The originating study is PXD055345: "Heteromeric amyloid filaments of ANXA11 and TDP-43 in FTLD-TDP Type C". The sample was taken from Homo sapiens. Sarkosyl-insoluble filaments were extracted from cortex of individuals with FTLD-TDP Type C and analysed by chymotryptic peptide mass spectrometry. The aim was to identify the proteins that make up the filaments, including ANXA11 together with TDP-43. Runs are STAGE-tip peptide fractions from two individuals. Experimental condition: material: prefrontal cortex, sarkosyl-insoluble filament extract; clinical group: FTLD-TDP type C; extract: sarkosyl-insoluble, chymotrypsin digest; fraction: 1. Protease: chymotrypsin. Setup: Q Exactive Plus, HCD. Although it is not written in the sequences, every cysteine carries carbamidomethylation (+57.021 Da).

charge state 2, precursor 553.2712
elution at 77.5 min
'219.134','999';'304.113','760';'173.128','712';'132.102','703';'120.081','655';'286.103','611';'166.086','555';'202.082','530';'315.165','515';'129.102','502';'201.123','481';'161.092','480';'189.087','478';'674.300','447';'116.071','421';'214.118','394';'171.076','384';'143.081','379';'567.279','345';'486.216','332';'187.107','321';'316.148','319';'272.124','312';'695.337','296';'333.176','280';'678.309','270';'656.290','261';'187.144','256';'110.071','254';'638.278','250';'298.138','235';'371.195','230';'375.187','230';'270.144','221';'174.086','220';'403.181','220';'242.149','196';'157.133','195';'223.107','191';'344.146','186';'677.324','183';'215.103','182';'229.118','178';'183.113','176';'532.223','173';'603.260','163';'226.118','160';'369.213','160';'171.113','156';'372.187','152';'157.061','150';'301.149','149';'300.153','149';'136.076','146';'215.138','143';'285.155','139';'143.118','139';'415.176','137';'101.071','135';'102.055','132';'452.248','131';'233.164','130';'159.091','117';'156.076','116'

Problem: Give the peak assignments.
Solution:
132.10	y1 +L
219.13	y2 +S
333.18	y3 +N
189.09	b2 +ST
304.11	b3 +D
403.18	b4 +V
532.22	b5 +E
603.26	b6 +A
674.30	b7 +A
201.12	y2-H2O
315.17	y3-H2O
316.15	y3-NH3
171.08	b2-H2O
286.10	b3-H2O
656.29	b7-H2O
161.09	a2
375.19	a4
242.15	int. AAV
272.12	int. EAA
285.16	int. AVN
300.15	int. VEA
301.15	int. VNS
344.15	int. DVE
371.20	int. VEAA
372.19	int. AVNS
102.06	immonium E

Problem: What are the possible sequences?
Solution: {"STDVEAAVNSL": "very high"}